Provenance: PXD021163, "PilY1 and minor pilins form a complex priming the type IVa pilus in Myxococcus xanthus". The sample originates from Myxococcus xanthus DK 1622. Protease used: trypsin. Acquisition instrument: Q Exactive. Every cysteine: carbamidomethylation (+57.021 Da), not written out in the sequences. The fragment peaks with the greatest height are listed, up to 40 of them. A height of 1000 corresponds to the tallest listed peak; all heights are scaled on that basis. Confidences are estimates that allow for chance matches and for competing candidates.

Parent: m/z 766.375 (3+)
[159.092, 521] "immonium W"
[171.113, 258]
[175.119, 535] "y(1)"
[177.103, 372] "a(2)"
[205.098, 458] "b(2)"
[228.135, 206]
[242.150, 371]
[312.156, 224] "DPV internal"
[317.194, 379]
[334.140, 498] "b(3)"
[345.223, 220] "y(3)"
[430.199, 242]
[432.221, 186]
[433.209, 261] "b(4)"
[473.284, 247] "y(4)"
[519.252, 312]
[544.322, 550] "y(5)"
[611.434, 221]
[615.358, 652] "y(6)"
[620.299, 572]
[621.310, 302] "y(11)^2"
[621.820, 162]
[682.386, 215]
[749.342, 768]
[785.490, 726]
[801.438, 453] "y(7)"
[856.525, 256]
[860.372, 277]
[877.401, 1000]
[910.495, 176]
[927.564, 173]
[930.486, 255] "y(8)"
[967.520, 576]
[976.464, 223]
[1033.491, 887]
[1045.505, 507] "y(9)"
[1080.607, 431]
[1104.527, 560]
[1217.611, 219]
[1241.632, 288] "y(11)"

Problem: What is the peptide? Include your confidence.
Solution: GFEVLYMTDPVDEWAAQGLR (fairly confident, 90%)

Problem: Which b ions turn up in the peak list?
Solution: b2, b3 and b4.